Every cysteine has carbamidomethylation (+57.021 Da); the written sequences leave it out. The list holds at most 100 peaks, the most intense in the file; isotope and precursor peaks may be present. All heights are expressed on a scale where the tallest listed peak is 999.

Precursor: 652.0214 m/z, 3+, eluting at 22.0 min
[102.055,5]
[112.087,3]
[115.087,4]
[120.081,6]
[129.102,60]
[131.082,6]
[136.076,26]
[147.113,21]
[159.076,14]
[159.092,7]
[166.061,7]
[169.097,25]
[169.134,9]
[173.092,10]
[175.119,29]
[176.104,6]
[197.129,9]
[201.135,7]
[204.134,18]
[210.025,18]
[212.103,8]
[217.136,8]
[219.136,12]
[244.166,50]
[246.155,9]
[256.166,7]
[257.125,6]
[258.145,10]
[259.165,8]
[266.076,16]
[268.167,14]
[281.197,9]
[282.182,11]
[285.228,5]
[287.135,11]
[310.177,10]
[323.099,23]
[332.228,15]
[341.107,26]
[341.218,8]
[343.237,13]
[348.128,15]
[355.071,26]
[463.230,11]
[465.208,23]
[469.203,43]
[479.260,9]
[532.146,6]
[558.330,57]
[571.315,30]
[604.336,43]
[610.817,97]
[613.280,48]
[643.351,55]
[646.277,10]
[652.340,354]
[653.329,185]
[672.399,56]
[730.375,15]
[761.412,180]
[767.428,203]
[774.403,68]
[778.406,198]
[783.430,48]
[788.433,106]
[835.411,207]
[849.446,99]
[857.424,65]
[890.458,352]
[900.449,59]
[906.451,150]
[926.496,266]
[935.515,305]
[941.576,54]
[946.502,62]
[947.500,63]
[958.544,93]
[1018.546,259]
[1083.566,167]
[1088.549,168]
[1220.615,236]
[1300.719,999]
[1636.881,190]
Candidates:
1. VDKVEPVPALAGSSSSSVPK, almost certain
Chemical formula: C85H144N22O30; Precursor error: +0.3 ppm; From protein: Methyl-accepting transducer domain-containing protein (CHLRE_07g334900v5, A0A2K3DK43); Protein positions: 879-898; Residues the ladder does not order: V1-E5, P6-V7, P8-A9
Identified fragments: b9 at 935.515 | y9 at 835.411 | b7 at 767.428 | y8 at 778.406 | y10 at 906.451 | y1-18 at 129.102 | y2 at 244.166 | y6 at 604.336 | b5 at 571.315 | y1 at 147.113 | int(VPA) at 268.167 | y3 at 343.237 | int(PAL) at 282.182 | int(ALA) at 256.166 | imm(E) at 102.055

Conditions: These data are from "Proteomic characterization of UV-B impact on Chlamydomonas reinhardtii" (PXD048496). The material is from Chlamydomonas reinhardtii. Sample details: material: cells, membrane-enriched pellet; treatment: UV-B; time: 16 h; medium: High Salt Medium. The digest was prepared with trypsin. Analysis was carried out on Q Exactive HF.